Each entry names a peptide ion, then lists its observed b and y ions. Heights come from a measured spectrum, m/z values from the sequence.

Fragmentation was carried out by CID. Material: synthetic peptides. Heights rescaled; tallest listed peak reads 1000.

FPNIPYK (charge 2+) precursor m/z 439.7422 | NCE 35
{147.1128, 18} y1|{245.1284, 135} b2|{310.1761, 15} y2|{317.6816, 5} y5^2|{359.1714, 28} b3|{366.2080, 1000} y6^2|
{407.2289, 264} y3|{472.2554, 122} b4|{520.3130, 56} y4|{569.3082, 11} b5|{634.3559, 455} y5|{731.4086, 381} y6|
{732.3715, 174} b6

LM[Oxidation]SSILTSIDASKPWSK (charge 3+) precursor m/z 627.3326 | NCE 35
{234.1448, 5} y2|{259.1421, 2} y4^2|{261.1267, 54} b2|{348.1588, 15} b3|{402.2242, 18} y7^2|{420.2242, 6} y3|
{435.1908, 6} b4|{459.7376, 17} y8^2|{516.2797, 10} y9^2|{517.2769, 55} y4|{548.2748, 13} b5|{559.7957, 18} y10^2|
{610.3195, 150} y11^2|{645.3719, 14} y5|{661.3589, 4} b6|{666.8615, 114} y12^2|{682.3605, 2} b13^2|{723.4036, 48} y13^2|
{732.4039, 24} y6|{762.4066, 6} b7|{766.9196, 128} y14^2|{803.4410, 29} y7|{810.4356, 1000} y15^2|{849.4387, 6} b8|
{867.4426, 16} b16^2|{883.9533, 133} y16^2|{918.4680, 41} y8|{962.5227, 7} b9|{1031.5520, 9} y9|{1077.5497, 5} b10|
{1118.5841, 4} y10|{1219.6317, 7} y11

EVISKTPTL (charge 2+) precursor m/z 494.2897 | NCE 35
{229.1183, 199} b2|{233.1496, 47} y2|{279.1683, 7} b5^2|{280.1761, 2} y5^2|{329.6921, 28} b6^2|{330.2024, 264} y3|
{342.2024, 81} b3|{378.2185, 6} b7^2|{380.2342, 732} y7^2|{428.7424, 130} b8^2|{429.2344, 65} b4|{431.2500, 259} y4|
{557.3293, 20} b5|{559.3450, 339} y5|{646.3770, 1000} y6|{658.3770, 41} b6|{755.4298, 4} b7|{759.4611, 481} y7|
{856.4775, 36} b8|{858.5295, 2} y8

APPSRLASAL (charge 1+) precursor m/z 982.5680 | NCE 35
{353.1819, 18} b4|{361.2082, 19} y4|{474.2922, 24} y5|{509.2831, 363} b5|{622.3671, 108} b6|{630.3933, 121} y6|
{693.4042, 150} b7|{717.4254, 333} y7|{780.4363, 167} b8|{814.4781, 763} y8|{851.4734, 1000} b9|{911.5309, 155} y9